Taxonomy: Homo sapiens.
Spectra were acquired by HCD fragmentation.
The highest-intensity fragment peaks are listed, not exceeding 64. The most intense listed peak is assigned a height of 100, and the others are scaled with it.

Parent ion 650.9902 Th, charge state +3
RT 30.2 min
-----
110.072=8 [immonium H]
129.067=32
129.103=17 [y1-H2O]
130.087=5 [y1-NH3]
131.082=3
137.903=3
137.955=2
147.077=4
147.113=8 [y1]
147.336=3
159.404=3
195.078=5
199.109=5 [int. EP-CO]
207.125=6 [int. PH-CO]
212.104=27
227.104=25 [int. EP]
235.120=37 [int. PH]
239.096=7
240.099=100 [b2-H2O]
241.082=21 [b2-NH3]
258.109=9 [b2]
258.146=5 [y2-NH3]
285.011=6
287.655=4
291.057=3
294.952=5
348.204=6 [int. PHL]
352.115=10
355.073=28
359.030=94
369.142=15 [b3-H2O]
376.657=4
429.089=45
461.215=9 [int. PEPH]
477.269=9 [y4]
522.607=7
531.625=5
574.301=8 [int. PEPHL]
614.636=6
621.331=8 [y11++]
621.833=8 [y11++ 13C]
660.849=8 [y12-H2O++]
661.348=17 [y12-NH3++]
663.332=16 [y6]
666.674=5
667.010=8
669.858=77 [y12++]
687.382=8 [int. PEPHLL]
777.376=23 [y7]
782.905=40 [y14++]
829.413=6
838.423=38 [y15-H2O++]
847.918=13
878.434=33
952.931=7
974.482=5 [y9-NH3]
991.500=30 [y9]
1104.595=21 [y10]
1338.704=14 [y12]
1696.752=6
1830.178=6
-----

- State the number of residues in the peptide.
  Number of residues: 17.

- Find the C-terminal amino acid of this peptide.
  Lysine (K)

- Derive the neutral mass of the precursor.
  Take the m/z, subtract 1.00728, multiply what remains by 3, and you get 1949.949 Da.

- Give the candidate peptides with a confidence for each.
  1) EQEPEPHLLTNGETTQK	99%

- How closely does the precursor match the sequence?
  The error is +8.1 ppm relative to the theoretical m/z of 650.9850.

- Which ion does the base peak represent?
  For m/z 240.099, the assignment is b2-H2O: the first 2 residues (EQ), charge 1+ after loss of water.

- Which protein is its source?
  Drebrin (DBN1, Q16643), residues 572 to 588.